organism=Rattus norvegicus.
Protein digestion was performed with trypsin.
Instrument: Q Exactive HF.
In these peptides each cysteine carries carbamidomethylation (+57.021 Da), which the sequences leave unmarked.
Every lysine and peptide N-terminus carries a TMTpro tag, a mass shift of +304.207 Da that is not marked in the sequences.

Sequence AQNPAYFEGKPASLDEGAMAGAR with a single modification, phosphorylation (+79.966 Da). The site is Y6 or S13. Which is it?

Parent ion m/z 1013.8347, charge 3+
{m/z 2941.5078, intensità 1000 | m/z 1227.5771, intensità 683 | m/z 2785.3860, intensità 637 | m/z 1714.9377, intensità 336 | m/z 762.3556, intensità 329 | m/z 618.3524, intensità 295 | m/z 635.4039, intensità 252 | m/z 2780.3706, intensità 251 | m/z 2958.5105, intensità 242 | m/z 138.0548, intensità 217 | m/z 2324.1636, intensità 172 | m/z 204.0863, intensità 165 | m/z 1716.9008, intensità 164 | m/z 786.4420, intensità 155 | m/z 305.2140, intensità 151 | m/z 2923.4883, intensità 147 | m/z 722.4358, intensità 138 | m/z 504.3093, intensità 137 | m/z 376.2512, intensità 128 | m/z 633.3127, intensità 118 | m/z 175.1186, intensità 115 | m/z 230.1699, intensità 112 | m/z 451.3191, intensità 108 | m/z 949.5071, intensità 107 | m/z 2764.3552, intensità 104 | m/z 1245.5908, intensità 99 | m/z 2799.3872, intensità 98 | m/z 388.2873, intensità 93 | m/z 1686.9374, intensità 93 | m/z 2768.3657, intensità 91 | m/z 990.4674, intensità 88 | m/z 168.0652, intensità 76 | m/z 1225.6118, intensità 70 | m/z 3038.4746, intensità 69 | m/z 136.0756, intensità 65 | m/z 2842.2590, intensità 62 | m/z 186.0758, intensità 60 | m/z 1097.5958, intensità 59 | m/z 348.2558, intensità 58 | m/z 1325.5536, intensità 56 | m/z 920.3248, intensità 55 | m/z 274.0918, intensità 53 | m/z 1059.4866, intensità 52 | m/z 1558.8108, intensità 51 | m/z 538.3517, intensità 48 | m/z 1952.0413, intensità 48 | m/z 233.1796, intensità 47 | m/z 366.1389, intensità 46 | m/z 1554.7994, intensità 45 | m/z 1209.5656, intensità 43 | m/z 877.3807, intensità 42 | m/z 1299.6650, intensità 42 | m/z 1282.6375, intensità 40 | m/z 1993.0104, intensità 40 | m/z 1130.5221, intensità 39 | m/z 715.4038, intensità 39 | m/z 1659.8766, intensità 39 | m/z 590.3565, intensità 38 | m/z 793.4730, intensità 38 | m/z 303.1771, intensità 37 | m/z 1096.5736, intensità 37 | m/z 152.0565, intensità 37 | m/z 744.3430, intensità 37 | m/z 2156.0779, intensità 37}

The fragment evidence, b6 at 949.5071, b8 at 1225.6118 and b10 at 1714.9377, agrees with S13 but not with Y6. S13 carries the modification: AQNPAYFEGKPAS[+79.9663]LDEGAMAGAR.

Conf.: 99%
Fragment assignments: {"175.1186": "y1", "303.1771": "y3", "633.3127": "y7", "762.3556": "y8", "877.3807": "y9", "990.4674": "y10", "1325.5536": "y13", "376.2512": "b1", "504.3093": "b2", "618.3524": "b3", "715.4038": "b4", "786.4420": "b5", "949.5071": "b6", "1096.5736": "b7", "1225.6118": "b8", "1282.6375": "b9", "1714.9377": "b10", "744.3430": "y8-H2O", "1059.4866": "y11-H3PO4", "1130.5221": "y12-H3PO4", "1227.5771": "y13-H3PO4", "1659.8766": "y14-H3PO4", "1716.9008": "y15-H3PO4", "1993.0104": "y17-H3PO4", "2156.0779": "y18-H3PO4", "2324.1636": "y20-H3PO4", "1952.0413": "b13-H3PO4", "348.2558": "a1", "590.3565": "a3", "1686.9374": "a10", "136.0756": "Y immonium", "305.2140": "intact tag"}